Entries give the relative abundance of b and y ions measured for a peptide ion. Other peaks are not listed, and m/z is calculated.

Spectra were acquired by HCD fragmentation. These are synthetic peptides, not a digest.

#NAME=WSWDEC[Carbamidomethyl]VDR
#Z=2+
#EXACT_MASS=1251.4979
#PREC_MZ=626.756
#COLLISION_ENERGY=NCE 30
|m/e|relative abundance|ion|
|:-:|:-:|:-:|
|175.1190|26|y1|
|274.1186|26|b2|
|275.1261|1|y4^2+|
|290.1459|15|y2|
|389.2143|11|y3|
|397.1609|7|y6^2+|
|490.2005|6|y7^2+|
|549.2449|35|y4|
|575.2249|1|b4|
|678.2875|47|y5|
|793.3145|96|y6|
|979.3938|100|y7|
|1066.4258|80|y8|

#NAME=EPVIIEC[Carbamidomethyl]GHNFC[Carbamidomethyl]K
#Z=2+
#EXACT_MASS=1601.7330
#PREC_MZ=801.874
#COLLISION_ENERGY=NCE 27
|m/e|relative abundance|ion|
|:-:|:-:|:-:|
|147.1128|8|y1|
|227.1026|5|b2|
|307.1435|19|y2|
|326.1711|16|b3|
|439.2551|22|b4|
|454.2119|11|y3|
|461.6866|1|y7^2+|
|526.2078|6|y8^2+|
|552.3392|12|b5|
|568.2548|17|y4|
|582.7499|23|y9^2+|
|639.2919|35|y10^2+|
|681.3818|4|b6|
|688.8261|13|y11^2+|
|705.3137|9|y5|
|728.8210|2|b12^2+|
|737.3525|26|y12^2+|
|762.3351|22|y6|
|922.3658|47|y7|
|1035.4928|4|b9|
|1051.4084|93|y8|
|1149.5358|4|b10|
|1164.4924|100|y9|
|1277.5765|42|y10|
|1296.6041|4|b11|
|1376.6449|11|y11|
|1456.6348|4|b12|

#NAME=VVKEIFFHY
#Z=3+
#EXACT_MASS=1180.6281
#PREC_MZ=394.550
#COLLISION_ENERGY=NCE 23
|m/e|relative abundance|ion|
|:-:|:-:|:-:|
|182.0812|8|y1|
|199.1441|7|b2|
|285.1865|1|b5^2+|
|307.1421|10|y4^2+|
|319.1401|11|y2|
|327.2391|1|b3|
|456.2816|7|b4|
|466.2085|26|y3|
|492.2529|62|y7^2+|
|500.7844|3|b8^2+|
|541.7871|100|y8^2+|
|569.3657|10|b5|
|613.2769|27|y4|
|726.3610|7|y5|
|855.4036|18|y6|
|863.5026|1|b7|

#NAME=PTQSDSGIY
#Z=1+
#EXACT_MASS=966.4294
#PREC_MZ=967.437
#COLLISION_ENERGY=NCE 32
|m/e|relative abundance|ion|
|:-:|:-:|:-:|
|182.0812|3|y1|
|199.1077|34|b2|
|295.1652|7|y2|
|327.1663|88|b3|
|414.1983|49|b4|
|439.2187|2|y4|
|529.2253|100|b5|
|616.2573|24|b6|
|641.2777|2|y6|
|673.2787|66|b7|
|769.3363|9|y7|
|786.3629|28|b8|
|870.3840|1|y8|

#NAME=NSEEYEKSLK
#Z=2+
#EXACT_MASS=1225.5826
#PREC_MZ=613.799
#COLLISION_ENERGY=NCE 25
|m/e|relative abundance|ion|
|:-:|:-:|:-:|
|147.1128|33|y1|
|202.0822|68|b2|
|260.1969|8|y2|
|331.1248|24|b3|
|347.2289|26|y3|
|384.2185|2|y6^2+|
|448.7398|5|y7^2+|
|460.1674|24|b4|
|475.3239|26|y4|
|484.2038|2|b8^2+|
|513.2611|37|y8^2+|
|556.7772|100|y9^2+|
|604.3665|22|y5|
|623.2308|7|b5|
|752.2733|10|b6|
|767.4298|51|y6|
|880.3683|3|b7|
|896.4724|65|y7|
|967.4003|10|b8|
|1025.5150|71|y8|
|1080.4844|16|b9|
|1112.5470|8|y9|

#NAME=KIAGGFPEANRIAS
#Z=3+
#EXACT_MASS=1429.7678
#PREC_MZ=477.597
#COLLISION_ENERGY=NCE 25
|m/e|relative abundance|ion|
|:-:|:-:|:-:|
|106.0499|10|y1|
|177.0870|6|y2|
|242.1863|1|b2|
|313.2234|1|b3|
|316.1797|3|y6^2+|
|336.1974|12|b7^2+|
|400.7187|5|b8^2+|
|427.2664|14|b5|
|429.2274|100|y8^2+|
|436.2372|1|b9^2+|
|446.2722|2|y4|
|560.3151|19|y5|
|571.3093|16|b11^2+|
|574.3348|86|b6|
|627.8513|20|b12^2+|
|631.3522|39|y6|
|663.3699|24|b13^2+|
|760.3948|18|y7|
|800.4301|9|b8|
|857.4476|10|y8|

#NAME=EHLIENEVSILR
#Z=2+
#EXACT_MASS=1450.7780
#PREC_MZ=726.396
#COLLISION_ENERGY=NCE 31
|m/e|relative abundance|ion|
|:-:|:-:|:-:|
|175.1190|14|y1|
|267.1088|100|b2|
|288.2030|4|y2|
|380.1928|76|b3|
|401.2871|3|y3|
|488.3191|10|y4|
|493.2769|8|b4|
|587.3875|12|y5|
|622.3195|3|b5|
|661.8750|14|y11^2+|
|716.4301|7|y6|
|736.3624|1|b6|
|830.4730|29|y7|
|865.4050|2|b7|
|959.5156|62|y8|
|964.4734|1|b8|
|1072.5997|70|y9|
|1185.6837|62|y10|

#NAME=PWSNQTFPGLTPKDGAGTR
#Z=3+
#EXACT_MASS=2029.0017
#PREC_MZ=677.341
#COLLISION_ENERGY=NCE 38
|m/e|relative abundance|ion|
|:-:|:-:|:-:|
|175.1190|25|y1|
|284.1393|32|b2|
|333.1881|2|y3|
|352.6879|7|y7^2+|
|371.1714|9|b3|
|401.2143|21|y8^2+|
|451.7382|4|y9^2+|
|461.2467|100|y5|
|485.2143|8|b4|
|536.7909|3|y11^2+|
|576.2736|35|y6|
|585.3173|32|y12^2+|
|613.2729|7|b5|
|658.8515|6|y13^2+|
|704.3686|14|y7|
|709.3754|3|y14^2+|
|714.3206|3|b6|
|801.4213|86|y8|
|873.9421|3|y17^2+|
|902.4690|23|y9|
|1072.5746|12|y11|
|1169.6273|65|y12|
|1316.6957|7|y13|